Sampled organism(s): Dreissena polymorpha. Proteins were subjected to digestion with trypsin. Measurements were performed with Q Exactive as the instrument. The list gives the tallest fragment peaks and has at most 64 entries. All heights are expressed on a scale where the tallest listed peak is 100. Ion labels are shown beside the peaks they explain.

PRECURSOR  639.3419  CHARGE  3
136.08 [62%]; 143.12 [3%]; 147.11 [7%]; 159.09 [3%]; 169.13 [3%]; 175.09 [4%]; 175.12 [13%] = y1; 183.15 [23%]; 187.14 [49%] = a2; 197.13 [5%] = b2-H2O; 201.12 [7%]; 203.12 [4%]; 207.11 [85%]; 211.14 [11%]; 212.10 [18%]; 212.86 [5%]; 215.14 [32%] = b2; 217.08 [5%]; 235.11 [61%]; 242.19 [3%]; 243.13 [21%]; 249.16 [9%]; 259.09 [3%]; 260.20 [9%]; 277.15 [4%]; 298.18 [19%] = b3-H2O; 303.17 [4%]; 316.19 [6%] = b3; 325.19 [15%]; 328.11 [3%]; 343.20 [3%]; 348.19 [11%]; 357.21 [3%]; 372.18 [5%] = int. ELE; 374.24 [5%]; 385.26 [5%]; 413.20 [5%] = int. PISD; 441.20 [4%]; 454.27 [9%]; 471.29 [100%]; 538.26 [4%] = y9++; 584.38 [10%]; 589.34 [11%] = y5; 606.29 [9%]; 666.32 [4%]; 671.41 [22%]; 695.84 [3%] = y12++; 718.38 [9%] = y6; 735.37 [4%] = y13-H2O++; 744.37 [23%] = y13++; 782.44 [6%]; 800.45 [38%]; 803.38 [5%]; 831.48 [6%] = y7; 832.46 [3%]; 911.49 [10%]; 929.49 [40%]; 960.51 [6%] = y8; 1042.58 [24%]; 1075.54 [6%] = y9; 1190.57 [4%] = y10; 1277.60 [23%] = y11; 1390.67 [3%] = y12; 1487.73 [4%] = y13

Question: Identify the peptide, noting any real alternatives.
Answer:
#1 TLTLPISDDELEGTQKR - good
Probable co-eluting peptide: AYLEESLPNLK (2+, m/z 638.84): y1 147.11, b2 235.11, y2 260.20, b3 348.19, y3 374.24, y4 471.29, y5 584.38, y6 671.41, y7 800.45, y8 929.49, y9 1042.58